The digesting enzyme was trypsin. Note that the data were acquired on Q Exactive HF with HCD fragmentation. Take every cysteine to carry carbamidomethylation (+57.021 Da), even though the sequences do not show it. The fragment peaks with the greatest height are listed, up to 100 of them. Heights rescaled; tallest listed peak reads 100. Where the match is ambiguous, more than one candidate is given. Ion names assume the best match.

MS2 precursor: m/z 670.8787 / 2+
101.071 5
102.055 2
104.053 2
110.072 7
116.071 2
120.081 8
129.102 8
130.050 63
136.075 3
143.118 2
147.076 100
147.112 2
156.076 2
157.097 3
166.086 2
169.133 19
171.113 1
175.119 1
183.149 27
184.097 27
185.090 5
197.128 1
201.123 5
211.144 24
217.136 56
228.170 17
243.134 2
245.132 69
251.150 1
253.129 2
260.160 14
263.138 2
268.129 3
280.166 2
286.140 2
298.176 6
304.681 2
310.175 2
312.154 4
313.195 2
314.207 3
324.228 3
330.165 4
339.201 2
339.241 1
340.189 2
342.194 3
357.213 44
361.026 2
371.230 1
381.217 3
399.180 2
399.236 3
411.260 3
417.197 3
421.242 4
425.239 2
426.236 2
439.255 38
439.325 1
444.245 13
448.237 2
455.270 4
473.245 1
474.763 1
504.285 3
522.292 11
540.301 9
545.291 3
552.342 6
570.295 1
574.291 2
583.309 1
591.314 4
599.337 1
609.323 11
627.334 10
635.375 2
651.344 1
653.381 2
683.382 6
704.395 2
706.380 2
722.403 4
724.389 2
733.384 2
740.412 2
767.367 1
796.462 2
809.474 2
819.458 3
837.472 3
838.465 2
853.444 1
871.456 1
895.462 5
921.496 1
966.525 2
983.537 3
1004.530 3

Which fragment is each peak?
- 101.071: immonium Q
- 104.053: immonium M
- 130.050: y1-NH3
- 147.076: y1
- 157.097: internal-SP-CO
- 183.149: internal-IP-CO
- 185.090: internal-SP
- 211.144: internal-IP
- 217.136: a2
- 243.134: y2-NH3
- 245.132: b2
- 260.160: y2
- 268.129: internal-TSP-H2O
- 280.166: internal-SPL-H2O
- 286.140: internal-TSP
- 298.176: internal-SPL
- 312.154: internal-K[Succinyl]T-H2O
- 324.228: internal-IPL
- 330.165: internal-K[Succinyl]T
- 339.201: y3-H2O
- 340.189: y3-NH3
- 357.213: y3
- 417.197: internal-K[Succinyl]TS
- 426.236: y4-H2O
- 439.255: internal-PLK[Succinyl]
- 444.245: y4
- 455.270: b4
- 540.301: y9-NH3²⁺
- 545.291: y5
- 552.342: internal-IPLK[Succinyl]
- 627.334: internal-PLK[Succinyl]TS
- 724.389: internal-PLK[Succinyl]TSP
- 796.462: b6
- 966.525: b8-H2O
- 983.537: y8

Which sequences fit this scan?
IMIPLK[Succinyl]TSPLQ - 99%

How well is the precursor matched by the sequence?
Computed m/z 670.8783, giving +0.5 ppm error.